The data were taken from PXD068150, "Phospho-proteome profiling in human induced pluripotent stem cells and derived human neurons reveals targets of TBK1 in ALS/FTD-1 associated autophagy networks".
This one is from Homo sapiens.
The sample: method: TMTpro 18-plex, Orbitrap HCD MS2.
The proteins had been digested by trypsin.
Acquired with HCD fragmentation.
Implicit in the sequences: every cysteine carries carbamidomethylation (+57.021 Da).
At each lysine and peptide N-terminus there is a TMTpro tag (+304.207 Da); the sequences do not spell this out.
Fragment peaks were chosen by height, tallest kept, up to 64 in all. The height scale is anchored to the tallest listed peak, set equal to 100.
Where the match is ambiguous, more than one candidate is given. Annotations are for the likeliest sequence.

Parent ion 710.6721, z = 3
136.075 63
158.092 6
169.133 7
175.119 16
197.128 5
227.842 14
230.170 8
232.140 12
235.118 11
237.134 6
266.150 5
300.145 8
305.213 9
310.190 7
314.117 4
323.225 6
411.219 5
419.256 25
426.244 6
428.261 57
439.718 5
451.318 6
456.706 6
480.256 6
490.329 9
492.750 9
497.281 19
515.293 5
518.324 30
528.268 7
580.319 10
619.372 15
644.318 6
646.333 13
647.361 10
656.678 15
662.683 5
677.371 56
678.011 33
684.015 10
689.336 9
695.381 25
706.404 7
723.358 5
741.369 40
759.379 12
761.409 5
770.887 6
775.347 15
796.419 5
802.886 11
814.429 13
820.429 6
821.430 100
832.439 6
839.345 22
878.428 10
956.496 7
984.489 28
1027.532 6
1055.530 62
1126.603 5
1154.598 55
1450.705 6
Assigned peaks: 175.119 = y1+, 232.140 = y2+, 428.261 = y4+, 839.345 = y7+, 419.256 = b1+, 518.324 = b2+, 619.372 = b3+, 706.404 = b4+, 821.430 = b5+, 984.489 = b6+, 1055.530 = b7+, 1154.598 = b8+, 646.333 = b9++, 158.092 = y1-NH3+, 497.281 = y5-H3PO4+, 644.318 = y6-H3PO4+, 741.369 = y7-H3PO4+, 775.347 = y7-CH4SO+, 878.428 = y8-H3PO4+, 439.718 = y8-H3PO4++, 802.886 = b12-H3PO4++, 490.329 = a2+, 956.496 = a6+, 1027.532 = a7+, 1126.603 = a8+, 678.011 = parent-H3PO4+++, 689.336 = parent-CH4SO+++, 169.133 = int PV-CO, 197.128 = int PV, 235.118 = int HP, 237.134 = int VH, 136.075 = Imm-Y, 305.213 = cleaved tag
Top candidate: NVTSDYAVHPM[+15.9949]S[+79.9663]PVGR (prob. 99%)
Mods: oxidation on M11 and phosphorylation on S12
Elemental formula: C82[13C]7H142N23[15N]2O31PS
Calculated monoisotopic mass: 2128.9937 Da
Explained intensity: 71%
Measured neutral mass: 2128.994 Da